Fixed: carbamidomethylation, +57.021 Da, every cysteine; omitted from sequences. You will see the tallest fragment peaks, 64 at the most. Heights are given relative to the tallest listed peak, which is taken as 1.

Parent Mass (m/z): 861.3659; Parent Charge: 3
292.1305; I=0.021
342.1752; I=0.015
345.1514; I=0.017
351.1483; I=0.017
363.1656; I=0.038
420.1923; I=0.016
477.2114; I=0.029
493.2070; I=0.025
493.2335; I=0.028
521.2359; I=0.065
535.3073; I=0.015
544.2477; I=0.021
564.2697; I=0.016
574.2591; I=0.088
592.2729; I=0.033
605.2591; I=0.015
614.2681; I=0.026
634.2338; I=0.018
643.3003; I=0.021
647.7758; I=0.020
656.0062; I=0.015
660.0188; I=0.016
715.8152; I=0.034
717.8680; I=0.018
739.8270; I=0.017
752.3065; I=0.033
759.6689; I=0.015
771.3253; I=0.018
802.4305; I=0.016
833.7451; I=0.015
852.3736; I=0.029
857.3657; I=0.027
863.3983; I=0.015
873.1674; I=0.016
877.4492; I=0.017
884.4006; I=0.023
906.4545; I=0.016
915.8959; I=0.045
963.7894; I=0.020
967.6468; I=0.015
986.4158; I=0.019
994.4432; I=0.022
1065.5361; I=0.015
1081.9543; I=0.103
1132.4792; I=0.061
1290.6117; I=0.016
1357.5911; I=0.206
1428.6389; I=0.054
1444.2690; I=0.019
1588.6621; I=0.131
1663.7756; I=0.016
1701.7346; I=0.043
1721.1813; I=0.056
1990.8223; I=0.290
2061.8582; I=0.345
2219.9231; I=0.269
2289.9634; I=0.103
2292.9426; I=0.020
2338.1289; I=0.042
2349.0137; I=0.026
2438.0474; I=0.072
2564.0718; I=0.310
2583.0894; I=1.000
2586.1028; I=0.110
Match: SGFAGTACELCAPGAFGPHCQACR
Est. probability: 99%
Also possible: nothing close
Chemical formula: C106H160N34O34S4; Monoisotopic mass: 2581.0719 Da; Precursor error: +1.5 ppm; Matched intensity: 46%; Bonds covered: 13 of 23; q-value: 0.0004; Species: Homo sapiens; Residues whose order the peaks leave open: S1-G2, P13-A15, G17-R24
Identified fragments: y8^2+ 493.2070; y9 1132.4792; y12 1357.5911; y13 1428.6389; y14 1588.6621; y15 1701.7346; y16^2+ 915.8959; y17 1990.8223; y18 2061.8582; y19^2+ 1081.9543; y20 2219.9231; y22 2438.0474; b3 292.1305; b4 363.1656; b5 420.1923; b6 521.2359; b7 592.2729; b8 752.3065; b10 994.4432; b4-H2O 345.1514; b7-H2O 574.2591

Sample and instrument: The sample comes from Homo sapiens. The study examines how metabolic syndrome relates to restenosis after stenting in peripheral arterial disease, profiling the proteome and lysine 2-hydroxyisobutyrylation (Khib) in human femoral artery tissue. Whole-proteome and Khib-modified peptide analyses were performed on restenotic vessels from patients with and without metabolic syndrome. Protein digestion was performed with trypsin. Mass spectrometer used: timsTOF Pro. Fragment peaks have been charge-reduced to 1+ wherever their charge could be determined.